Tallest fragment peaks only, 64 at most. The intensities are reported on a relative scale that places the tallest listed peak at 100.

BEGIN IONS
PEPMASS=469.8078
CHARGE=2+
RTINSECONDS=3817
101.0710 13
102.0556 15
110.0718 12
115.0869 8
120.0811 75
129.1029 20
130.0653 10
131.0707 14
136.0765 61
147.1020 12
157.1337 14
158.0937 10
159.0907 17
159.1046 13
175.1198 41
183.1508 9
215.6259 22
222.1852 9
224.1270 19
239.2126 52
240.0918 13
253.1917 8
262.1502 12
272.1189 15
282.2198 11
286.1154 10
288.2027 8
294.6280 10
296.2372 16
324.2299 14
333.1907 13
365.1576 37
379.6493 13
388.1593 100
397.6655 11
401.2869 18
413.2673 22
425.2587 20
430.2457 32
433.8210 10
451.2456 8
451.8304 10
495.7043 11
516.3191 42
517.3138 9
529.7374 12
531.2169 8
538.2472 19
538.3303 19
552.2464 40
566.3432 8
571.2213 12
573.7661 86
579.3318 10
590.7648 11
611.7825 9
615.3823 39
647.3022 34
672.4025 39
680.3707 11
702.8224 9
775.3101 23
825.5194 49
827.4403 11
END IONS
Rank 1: LLPVDLIR
Posterior probability: 98%
Mods: none; Formula: C44H79N11O11; Monoisotopic mass: 937.5961 Da; Mass error: +5.3 ppm; Backbone bonds with an ion: 6 of 7; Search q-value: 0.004; Protein match: Mitochondrial fusion and transport protein UGO1 (UGO1, Q03327); Position in protein: 308-315; Stretches of unproven order: L2-P3
Ions assigned: [(175.1198, "y1"), (288.2027, "y2"), (401.2869, "y3"), (516.3191, "y4"), (615.3823, "y5"), (825.5194, "y7"), (413.2673, "y7++"), (324.2299, "b3"), (538.3303, "b5"), (158.0937, "y1-NH3"), (296.2372, "a3")]

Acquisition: Taxonomy: Saccharomyces cerevisiae. The sample: material: mitochondria; genotype: wild type; method: Orbitrap Exploris 480, DDA positive mode. The protease here was trypsin. Precursors were fragmented using HCD.